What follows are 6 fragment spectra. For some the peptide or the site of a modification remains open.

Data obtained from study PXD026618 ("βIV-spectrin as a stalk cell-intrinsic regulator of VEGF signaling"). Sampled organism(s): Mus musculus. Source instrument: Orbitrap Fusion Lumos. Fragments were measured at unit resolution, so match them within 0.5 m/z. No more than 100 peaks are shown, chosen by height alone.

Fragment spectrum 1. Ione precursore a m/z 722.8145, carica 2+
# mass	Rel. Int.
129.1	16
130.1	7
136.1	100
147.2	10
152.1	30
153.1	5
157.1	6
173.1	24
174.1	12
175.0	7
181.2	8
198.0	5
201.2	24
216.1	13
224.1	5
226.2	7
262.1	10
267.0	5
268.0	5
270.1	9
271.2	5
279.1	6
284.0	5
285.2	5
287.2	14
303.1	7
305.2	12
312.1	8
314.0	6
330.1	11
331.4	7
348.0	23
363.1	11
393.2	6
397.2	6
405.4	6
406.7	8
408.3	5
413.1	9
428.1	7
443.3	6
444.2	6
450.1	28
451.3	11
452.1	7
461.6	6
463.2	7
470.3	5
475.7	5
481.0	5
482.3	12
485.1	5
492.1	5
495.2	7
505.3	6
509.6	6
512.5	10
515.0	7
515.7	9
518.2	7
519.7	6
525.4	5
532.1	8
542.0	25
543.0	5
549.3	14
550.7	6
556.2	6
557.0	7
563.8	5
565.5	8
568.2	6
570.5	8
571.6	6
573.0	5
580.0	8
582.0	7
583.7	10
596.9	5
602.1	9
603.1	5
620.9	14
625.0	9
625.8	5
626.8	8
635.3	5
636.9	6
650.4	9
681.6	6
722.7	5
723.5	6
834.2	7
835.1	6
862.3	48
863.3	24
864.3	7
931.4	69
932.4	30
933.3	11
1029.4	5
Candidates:
  LSSQPS(ph)TDVSTDK: 0.75
  LSSQPST(ph)DVSTDK: 0.20
Ion assignments (best match): 147.2 = y_1 +K, 262.1 = y_2 +D, 363.1 = y_3 +T, 450.1 = y_4 +S, 549.3 = y_5 +V, 932.4 = y_8 +S(ph)TD, 1029.4 = y_9 +P, 515.7 = y_9 2+, 201.2 = b_2 +LS, 129.1 = y_1-H2O, 931.4 = y_9-H3PO4, 270.1 = b_3-H2O, 495.2 = b_5-H2O, 173.1 = a_2, 451.3 = y_4 iso1, 933.3 = y_8 iso1

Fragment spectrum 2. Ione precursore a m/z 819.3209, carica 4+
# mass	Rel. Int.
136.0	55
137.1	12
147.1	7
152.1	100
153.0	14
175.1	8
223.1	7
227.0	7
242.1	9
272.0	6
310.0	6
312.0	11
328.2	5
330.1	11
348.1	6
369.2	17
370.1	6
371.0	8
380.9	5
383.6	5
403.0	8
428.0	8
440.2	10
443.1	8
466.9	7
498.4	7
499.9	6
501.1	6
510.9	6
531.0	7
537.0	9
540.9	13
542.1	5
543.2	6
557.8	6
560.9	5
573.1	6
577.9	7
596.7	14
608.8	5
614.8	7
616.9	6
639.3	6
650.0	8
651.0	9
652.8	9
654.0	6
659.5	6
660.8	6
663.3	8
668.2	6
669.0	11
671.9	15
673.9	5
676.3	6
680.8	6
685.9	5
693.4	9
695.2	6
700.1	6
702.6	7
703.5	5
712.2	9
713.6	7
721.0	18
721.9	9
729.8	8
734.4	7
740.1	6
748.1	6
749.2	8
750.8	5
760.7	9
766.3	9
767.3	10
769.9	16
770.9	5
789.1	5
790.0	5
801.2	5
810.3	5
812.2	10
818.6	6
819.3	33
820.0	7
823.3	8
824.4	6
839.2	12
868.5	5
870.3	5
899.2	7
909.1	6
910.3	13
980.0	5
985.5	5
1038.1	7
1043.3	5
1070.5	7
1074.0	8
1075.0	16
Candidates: unknown

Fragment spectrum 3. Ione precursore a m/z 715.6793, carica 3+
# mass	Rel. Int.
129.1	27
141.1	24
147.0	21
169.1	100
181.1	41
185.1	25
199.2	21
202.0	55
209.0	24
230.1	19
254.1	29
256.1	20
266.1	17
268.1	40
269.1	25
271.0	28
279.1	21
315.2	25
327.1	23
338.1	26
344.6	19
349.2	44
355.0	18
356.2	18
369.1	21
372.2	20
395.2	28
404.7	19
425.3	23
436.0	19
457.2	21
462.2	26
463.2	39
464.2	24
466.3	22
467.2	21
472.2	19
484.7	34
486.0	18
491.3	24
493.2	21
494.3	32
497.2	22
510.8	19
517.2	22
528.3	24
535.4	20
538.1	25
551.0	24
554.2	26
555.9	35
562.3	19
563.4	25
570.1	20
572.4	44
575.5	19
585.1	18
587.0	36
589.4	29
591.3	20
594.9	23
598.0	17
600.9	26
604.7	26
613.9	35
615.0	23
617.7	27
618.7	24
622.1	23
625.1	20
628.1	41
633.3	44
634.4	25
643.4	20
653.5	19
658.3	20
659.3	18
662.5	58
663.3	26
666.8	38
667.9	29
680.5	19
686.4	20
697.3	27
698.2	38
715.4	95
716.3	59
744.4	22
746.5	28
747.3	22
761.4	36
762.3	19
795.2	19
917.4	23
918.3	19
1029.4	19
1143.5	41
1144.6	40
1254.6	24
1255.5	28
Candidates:
  NSSPAVPAPT(ph)PEGVQAVNTTK: 0.99
Ion assignments: 147.0 = y_1 +K, 349.2 = y_3 +TT, 463.2 = y_4 +N, 562.3 = y_5 +V, 633.3 = y_6 +A, 761.4 = y_7 +Q, 917.4 = y_9 +GV, 1143.5 = y_11 +PE, 572.4 = y_11 2+, 202.0 = b_2 +NS, 457.2 = b_5 +SPA, 643.4 = b_13 2+, 129.1 = y_1-H2O, 230.1 = y_2-H2O, 613.9 = y_12-H3PO4 2+, 271.0 = b_3-H2O, 369.1 = b_4-NH3, 528.3 = a_6, 662.5 = y_13-H3PO4 2+ or y_12 2+, 762.3 = y_7 iso1

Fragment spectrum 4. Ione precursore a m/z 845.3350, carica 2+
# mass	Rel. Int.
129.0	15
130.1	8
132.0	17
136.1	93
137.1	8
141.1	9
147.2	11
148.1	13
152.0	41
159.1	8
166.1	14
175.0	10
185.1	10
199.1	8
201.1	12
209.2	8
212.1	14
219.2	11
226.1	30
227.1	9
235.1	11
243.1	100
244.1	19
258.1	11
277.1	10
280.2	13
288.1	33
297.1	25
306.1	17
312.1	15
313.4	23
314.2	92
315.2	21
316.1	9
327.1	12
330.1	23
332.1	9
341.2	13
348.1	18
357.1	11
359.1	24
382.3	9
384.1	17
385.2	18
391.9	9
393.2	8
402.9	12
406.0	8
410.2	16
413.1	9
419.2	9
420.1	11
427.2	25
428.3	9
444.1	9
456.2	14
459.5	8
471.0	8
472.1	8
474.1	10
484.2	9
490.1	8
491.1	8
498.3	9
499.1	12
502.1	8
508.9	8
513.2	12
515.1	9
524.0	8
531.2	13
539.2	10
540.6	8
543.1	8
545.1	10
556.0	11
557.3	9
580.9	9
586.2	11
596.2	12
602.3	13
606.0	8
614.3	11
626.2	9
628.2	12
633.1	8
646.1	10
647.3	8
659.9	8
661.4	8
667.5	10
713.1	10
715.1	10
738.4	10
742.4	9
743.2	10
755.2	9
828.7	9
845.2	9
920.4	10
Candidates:
  NQAIYAAVDDGDAS(ph)AE: 0.98
Ion assignments: 148.1 = y_1 +E, 219.2 = y_2 +A, 243.1 = b_2 +NQ, 314.2 = b_3 +A, 427.2 = b_4 +I, 661.4 = b_6 +YA, 288.1 = y_3-H3PO4, 359.1 = y_4-H3PO4, 474.1 = y_5-H3PO4, 531.2 = y_6-H3PO4, 646.1 = y_7-H3PO4, 226.1 = b_2-NH3, 297.1 = b_3-NH3, 410.2 = b_4-NH3, 136.1 = Imm-Y, 428.3 = b_4 iso1

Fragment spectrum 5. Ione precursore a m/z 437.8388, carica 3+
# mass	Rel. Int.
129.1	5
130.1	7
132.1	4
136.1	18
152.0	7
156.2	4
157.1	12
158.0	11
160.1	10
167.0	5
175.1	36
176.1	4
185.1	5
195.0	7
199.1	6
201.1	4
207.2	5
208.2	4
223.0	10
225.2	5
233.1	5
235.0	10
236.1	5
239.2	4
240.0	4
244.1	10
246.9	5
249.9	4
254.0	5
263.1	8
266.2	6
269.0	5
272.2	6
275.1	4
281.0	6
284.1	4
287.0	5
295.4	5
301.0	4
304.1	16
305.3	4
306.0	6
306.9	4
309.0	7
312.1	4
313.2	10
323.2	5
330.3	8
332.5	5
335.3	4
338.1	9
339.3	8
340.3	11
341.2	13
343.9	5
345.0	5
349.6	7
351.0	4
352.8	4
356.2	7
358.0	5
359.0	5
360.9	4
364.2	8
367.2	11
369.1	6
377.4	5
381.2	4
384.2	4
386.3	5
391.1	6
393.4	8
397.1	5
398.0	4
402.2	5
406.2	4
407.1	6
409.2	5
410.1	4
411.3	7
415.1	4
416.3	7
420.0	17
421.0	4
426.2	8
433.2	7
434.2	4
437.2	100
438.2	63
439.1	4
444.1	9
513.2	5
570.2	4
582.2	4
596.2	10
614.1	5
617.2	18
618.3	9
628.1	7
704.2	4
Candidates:
  RSSMS(ph)SYEER: 0.45
  RSSMSS(ph)YEER: 0.25
  RSS(ph)MSSYEER: 0.20
  RS(ph)SMSSYEER: 0.05
Ion assignments (best match): 175.1 = y_1 +R, 304.1 = y_2 +E, 433.2 = y_3 +E, 596.2 = y_4 +Y, 244.1 = b_2 +RS, 157.1 = y_1-H2O, 136.1 = Imm-Y

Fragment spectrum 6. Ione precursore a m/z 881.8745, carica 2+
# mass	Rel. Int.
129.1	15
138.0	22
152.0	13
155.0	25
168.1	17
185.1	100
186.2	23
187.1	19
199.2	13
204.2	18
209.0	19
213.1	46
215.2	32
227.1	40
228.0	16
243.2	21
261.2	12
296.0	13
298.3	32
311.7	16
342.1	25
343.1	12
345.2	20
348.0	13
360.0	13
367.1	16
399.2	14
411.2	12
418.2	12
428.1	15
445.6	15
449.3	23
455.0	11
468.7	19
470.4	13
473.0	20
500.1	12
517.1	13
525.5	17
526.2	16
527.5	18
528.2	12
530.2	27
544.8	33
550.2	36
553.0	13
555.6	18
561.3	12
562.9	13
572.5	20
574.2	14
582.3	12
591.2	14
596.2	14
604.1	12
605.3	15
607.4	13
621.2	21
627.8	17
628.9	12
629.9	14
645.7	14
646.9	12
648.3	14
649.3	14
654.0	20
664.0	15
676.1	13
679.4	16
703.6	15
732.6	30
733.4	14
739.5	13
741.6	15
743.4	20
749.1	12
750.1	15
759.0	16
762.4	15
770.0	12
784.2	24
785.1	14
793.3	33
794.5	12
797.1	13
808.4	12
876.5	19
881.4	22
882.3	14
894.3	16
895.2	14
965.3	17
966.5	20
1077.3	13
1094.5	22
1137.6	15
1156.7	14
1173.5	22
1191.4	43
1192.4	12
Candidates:
  VLEDDPEATY(ph)TTSGGK: 0.95
Ion assignments: 204.2 = y_2 +GK, 261.2 = y_3 +G, 348.0 = y_4 +S, 449.3 = y_5 +T, 550.2 = y_6 +T, 793.3 = y_7 +Y(ph), 894.3 = y_8 +T, 965.3 = y_9 +A, 1094.5 = y_10 +E, 1191.4 = y_11 +P, 213.1 = b_2 +VL, 342.1 = b_3 +E, 129.1 = y_1-H2O, 243.2 = y_3-H2O, 185.1 = a_2, 1192.4 = y_11 iso1